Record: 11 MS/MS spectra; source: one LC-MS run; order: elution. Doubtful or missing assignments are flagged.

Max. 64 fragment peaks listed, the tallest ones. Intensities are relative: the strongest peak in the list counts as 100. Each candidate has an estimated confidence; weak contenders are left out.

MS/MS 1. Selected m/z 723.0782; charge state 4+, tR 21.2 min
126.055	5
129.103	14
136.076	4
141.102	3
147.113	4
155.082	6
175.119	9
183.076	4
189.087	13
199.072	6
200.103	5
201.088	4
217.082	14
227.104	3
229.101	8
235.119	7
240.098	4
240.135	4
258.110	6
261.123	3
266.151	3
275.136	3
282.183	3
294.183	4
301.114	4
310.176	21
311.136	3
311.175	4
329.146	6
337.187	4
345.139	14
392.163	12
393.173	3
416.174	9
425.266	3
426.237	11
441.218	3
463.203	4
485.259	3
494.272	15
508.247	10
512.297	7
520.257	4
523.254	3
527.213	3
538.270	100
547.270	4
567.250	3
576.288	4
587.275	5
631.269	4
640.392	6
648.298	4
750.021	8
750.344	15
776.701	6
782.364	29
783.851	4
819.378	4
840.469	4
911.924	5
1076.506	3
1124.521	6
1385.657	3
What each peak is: y1 (175.119); a2 (189.087); b2-H2O (199.072); b2 (217.082); internal PAA (240.135); internal AAD (258.110); internal PPA (266.151); internal GDQ (301.114); internal EQA-H2O (311.136); internal EQA (329.146); internal PPAA (337.187); b3 (345.139); b4 (416.174); y3 (425.266); y8++ (485.259); y4 (512.297); internal PPAAAD (523.254); b5-H2O (527.213); y5 (640.392); y21+++ (750.021); y22+++ (782.364); y14-H2O++ (783.851); y7 (840.469); y16++ (911.924); y21++ (1124.521)
Possible identities:
1. SEQAEPPAAADTHEAGDQN[Deamidated]EAEKSHLR, strong
2. SEQAEPPAAADTHEAGDQ[Deamidated]NEAEKSHLR, very weak
Too few site-determining ions to place the modification firmly.
Cleavages seen: 12 of 26; Protein match: Na(+)/H(+) exchange regulatory cofactor NHE-RF1 (Nherf1, P70441); Order not fixed by the main ion series: S1-E2, P7-D11, T12-N19, A21-E22, H25-L26

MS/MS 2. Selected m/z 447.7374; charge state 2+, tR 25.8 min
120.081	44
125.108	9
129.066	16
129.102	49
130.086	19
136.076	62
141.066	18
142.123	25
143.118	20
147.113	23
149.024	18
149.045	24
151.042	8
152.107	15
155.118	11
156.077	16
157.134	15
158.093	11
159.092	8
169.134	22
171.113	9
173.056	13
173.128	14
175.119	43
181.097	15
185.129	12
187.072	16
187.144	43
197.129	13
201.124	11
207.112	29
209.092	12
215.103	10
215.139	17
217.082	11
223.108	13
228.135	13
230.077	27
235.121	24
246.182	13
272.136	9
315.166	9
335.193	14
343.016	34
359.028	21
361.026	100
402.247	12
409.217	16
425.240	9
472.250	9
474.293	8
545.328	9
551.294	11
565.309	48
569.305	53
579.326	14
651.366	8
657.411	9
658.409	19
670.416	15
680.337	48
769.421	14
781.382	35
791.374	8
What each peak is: Imm-Y (136.076); y1-NH3 (158.093); y1 (175.119); a2 (187.144); b2-H2O (197.129); b2 (215.139); y2-NH3 (272.136); y3 (402.247); y4 (565.309); y5 (680.337); y6 (781.382)
Possible identities:
1. LTDYLNR, very strong
Cleavages seen: 5 of 6; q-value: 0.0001; Protein match: Cytochrome b-c1 complex subunit 1, mitochondrial (Uqcrc1, Q9CZ13); Order not fixed by the main ion series: L5-N6

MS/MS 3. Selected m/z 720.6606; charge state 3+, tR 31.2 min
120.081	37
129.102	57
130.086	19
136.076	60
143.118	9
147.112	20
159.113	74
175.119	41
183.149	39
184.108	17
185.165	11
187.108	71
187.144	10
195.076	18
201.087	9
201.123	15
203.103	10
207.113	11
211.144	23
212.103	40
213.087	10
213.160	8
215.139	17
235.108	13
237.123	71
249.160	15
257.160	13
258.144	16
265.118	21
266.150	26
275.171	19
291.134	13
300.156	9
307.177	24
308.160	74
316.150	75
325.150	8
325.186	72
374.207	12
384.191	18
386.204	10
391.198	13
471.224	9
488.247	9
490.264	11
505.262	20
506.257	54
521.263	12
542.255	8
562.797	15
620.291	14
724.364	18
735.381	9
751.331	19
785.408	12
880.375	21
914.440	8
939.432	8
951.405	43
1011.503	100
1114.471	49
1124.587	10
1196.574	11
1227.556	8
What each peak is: Imm-F (120.081); y1-H2O (129.102); y1-NH3 (130.086); Imm-Y (136.076); y1 (147.112); b2-H2O (212.103); b2-NH3 (213.087); y2-H2O (257.160); y2-NH3 (258.144); y2 (275.171); internal NPI (325.186); internal PIY (374.207); y3-H2O (386.204); internal NPIY (488.247); y4 (505.262); y5 (620.291); y6 (751.331); y7 (880.375); y8 (951.405); y9 (1114.471); y10 (1227.556)
Possible identities:
1. QTTNFENPIYAEMDTEQK selected as M+1, very strong
Cleavages seen: 9 of 17; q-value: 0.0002; Protein match: Low-density lipoprotein receptor-related protein 2 (Lrp2, A2ARV4); Order not fixed by the main ion series: Q1-P8, T15-E16

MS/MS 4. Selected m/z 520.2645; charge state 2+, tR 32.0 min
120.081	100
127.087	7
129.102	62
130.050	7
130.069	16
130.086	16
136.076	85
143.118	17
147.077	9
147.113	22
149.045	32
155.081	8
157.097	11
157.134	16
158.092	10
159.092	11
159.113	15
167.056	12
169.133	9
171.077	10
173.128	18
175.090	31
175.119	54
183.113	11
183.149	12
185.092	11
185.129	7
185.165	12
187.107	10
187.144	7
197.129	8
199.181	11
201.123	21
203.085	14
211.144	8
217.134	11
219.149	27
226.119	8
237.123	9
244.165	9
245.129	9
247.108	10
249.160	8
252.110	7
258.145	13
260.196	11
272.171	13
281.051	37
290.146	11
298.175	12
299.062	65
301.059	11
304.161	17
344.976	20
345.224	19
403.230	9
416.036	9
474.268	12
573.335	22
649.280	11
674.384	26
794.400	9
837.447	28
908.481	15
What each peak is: Imm-Y (136.076); y1-NH3 (158.092); a2 (175.090); y1 (175.119); b2 (203.085); y3 (345.224); y4 (474.268); y5 (573.335); y6 (674.384); y7 (837.447); y8 (908.481)
Possible identities:
1. MAYTVEGIR, very strong
Cleavages seen: 7 of 8; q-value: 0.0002; Protein match: Cytochrome b-c1 complex subunit 2, mitochondrial (Uqcrc2, Q9DB77); Order not fixed by the main ion series: G7-I8

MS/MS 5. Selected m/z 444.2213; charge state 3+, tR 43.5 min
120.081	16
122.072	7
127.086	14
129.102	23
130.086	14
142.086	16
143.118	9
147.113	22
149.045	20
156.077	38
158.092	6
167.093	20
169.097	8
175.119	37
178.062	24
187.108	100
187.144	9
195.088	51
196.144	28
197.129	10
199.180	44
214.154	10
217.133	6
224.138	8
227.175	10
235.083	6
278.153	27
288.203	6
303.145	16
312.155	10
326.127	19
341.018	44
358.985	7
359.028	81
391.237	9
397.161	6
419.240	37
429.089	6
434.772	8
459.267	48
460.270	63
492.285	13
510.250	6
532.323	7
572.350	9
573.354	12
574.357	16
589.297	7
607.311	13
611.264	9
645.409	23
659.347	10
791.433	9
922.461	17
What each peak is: y1-H2O (129.102); y1-NH3 (130.086); y1 (147.113); a2 (187.108); y2 (278.153); internal GHM (326.127); y3 (391.237); y4 (492.285); y5-H2O (589.297); y5 (607.311); b6 (611.264); y7 (791.433)
Possible identities:
1. DVGHMALDTLMK, very strong
Cleavages seen: 7 of 11; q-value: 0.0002; Protein match: Cytochrome P450 4B1 (Cyp4b1, Q64462); Order not fixed by the main ion series: D1-M5

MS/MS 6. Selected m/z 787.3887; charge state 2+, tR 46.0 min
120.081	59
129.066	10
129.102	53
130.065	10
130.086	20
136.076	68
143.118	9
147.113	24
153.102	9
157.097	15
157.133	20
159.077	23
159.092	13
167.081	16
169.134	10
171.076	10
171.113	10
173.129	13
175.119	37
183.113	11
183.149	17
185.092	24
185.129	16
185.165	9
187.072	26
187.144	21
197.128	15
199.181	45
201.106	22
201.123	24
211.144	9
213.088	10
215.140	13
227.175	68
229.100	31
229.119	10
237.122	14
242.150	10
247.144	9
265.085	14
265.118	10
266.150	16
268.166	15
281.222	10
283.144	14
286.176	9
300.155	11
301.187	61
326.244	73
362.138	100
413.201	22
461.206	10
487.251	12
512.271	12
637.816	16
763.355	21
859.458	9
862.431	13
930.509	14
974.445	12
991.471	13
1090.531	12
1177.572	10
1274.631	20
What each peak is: Imm-F (120.081); y1-H2O (129.102); y1-NH3 (130.086); y1 (147.113); a2 (159.077); b2 (187.072); b3 (300.155); y3 (301.187); y4-NH3 (413.201); y5 (487.251); internal PSVEV (512.271); y12++ (637.816); y7 (763.355); y8 (862.431); y9-NH3 (974.445); y9 (991.471); y10 (1090.531); y11 (1177.572); y12 (1274.631)
Possible identities:
1. DAIPSVEVFEGEPGK, very strong
Cleavages seen: 10 of 14; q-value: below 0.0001; Protein match: Peroxiredoxin-5, mitochondrial (Prdx5, P99029); Order not fixed by the main ion series: D1-A2, F9-E10, G11-E12, P13-G14

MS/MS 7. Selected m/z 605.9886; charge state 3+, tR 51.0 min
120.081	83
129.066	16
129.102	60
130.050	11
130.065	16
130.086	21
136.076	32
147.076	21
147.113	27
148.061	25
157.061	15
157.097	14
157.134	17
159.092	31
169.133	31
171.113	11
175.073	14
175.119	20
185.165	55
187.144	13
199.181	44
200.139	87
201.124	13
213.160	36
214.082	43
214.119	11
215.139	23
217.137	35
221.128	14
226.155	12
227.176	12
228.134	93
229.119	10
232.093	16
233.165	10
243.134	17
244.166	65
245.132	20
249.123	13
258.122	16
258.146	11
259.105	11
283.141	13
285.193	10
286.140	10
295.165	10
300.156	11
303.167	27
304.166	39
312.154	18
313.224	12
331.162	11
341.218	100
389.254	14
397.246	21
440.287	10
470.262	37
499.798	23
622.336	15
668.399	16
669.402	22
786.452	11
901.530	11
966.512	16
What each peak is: Imm-F (120.081); y1-H2O (129.102); y1-NH3 (130.086); a2 (147.076); y1 (147.113); b2-H2O (157.061); b2 (175.073); b3-H2O (214.082); b3 (232.093); y2-H2O (258.146); a4 (303.167); b4 (331.162); y11++ (622.336); y6 (786.452)
Possible identities:
1. SSGVIEGASIEHFLLEK, strong
Cleavages seen: 6 of 16; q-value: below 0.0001; Protein match: Unconventional myosin-VIIb (Myo7b, Q99MZ6); Order not fixed by the main ion series: I5-E6, G7-E11, H12-E16

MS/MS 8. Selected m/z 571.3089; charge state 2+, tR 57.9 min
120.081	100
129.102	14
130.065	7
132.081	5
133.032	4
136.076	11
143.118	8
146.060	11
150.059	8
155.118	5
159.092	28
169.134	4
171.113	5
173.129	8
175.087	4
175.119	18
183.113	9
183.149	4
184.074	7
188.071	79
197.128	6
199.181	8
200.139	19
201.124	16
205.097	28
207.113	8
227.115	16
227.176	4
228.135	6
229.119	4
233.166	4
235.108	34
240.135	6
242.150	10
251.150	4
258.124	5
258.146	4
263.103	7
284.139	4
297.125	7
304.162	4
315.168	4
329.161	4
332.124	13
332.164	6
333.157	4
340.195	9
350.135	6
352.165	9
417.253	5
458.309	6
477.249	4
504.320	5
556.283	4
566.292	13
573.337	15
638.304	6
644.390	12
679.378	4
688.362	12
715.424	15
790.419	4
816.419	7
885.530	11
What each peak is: Imm-F (120.081); Imm-Y (136.076); y1 (150.059); y2 (297.125); b4 (504.320); y5 (638.304)
Possible identities:
1. KLVYPPFFM, weak

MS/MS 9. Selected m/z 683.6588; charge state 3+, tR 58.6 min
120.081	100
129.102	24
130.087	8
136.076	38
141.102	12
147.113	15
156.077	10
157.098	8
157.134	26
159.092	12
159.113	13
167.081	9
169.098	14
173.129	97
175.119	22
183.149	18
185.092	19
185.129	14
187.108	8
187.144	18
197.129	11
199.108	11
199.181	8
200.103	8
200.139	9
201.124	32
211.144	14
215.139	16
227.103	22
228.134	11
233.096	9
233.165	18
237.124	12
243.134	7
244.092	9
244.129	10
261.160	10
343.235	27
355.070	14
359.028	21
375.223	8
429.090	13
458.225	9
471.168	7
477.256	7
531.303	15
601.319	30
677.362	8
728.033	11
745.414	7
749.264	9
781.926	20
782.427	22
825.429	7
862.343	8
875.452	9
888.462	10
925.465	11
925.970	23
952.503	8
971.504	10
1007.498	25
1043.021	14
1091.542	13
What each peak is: y1-H2O (129.102); y1-NH3 (130.087); Imm-Y (136.076); y1 (147.113); a2 (185.092); y2-H2O (244.129); y3 (375.223); b4 (471.168); y5 (601.319); b6 (749.264); b7 (862.343); y8 (888.462)
Possible identities:
1. DPEEYDLADLSSLPEIDK, strong
Cleavages seen: 7 of 17; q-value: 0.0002; Protein match: NADPH--cytochrome P450 reductase (Por, P37040); Order not fixed by the main ion series: D1-E4, Y5-D6, A8-L10, S11-L13, P14-E15, I16-D17

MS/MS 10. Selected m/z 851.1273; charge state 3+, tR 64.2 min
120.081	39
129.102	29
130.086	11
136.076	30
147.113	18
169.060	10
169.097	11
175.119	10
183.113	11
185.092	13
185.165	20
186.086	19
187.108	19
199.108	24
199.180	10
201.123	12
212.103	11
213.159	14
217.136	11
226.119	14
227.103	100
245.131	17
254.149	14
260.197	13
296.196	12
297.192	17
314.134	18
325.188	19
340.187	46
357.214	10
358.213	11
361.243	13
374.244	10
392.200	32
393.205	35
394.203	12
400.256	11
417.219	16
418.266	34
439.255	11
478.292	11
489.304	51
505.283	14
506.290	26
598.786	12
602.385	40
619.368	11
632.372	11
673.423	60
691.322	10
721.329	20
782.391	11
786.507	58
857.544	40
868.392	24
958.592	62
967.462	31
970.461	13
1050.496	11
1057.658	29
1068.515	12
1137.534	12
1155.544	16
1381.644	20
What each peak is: Imm-F (120.081); y1-H2O (129.102); y1-NH3 (130.086); y1 (147.113); b2-NH3 (169.060); internal SP (185.092); internal IV-CO (185.165); b2 (186.086); internal PE-CO (199.108); y4-NH3++ (201.123); internal NP (212.103); internal IV (213.159); internal PE (227.103); y2 (260.197); internal SPE (314.134); internal PEI (340.187); internal TALA (357.214); y3 (361.243); y4-H2O (400.256); y4 (418.266); internal PEIV (439.255); y5 (489.304); y6 (602.385); y7 (673.423); b13++ (691.322); b7 (721.329); y8 (786.507); y9 (857.544); b8 (868.392); y10 (958.592); b9 (967.462); b10-H2O (1050.496); y11 (1057.658); b10 (1068.515); b11-H2O (1137.534); b11 (1155.544); b13 (1381.644)
Possible identities:
1. ANPETHAFVTSPEIVTALAIAGTLK, very strong
Cleavages seen: 18 of 24; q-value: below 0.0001; Protein match: Aconitate hydratase, mitochondrial (Aco2, Q99KI0); Order not fixed by the main ion series: A1-N2, P3-A7, P12-E13

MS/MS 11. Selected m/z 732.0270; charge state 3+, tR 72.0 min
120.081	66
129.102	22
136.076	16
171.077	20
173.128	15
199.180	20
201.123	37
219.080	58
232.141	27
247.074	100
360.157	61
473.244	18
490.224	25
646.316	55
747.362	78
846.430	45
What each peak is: Imm-F (120.081); internal SI-CO (173.128); internal SI (201.123); a2 (219.080); y2 (232.141); b2 (247.074); b3 (360.157); b4 (473.244); y4 (490.224); y6 (646.316); y7 (747.362); y8 (846.430)
Possible identities:
1. DMILLDDNFASIVTGVEEGR, strong
Cleavages seen: 8 of 19; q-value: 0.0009; Order not fixed by the main ion series: D1-M2, L5-I12, G15-V16, G19-R20

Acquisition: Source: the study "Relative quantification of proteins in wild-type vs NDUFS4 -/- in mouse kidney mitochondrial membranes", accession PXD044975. Organism(s): Mus musculus. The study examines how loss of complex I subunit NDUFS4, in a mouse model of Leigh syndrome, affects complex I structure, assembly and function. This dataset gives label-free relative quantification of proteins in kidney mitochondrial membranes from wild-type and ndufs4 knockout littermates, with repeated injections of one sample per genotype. Recorded for this sample: material: kidney mitochondrial membranes; genotype: wild type; health: healthy; time: age 4-5 weeks. Proteolysis was carried out with trypsin. Fragment spectra were generated by HCD and measured on Q Exactive HF.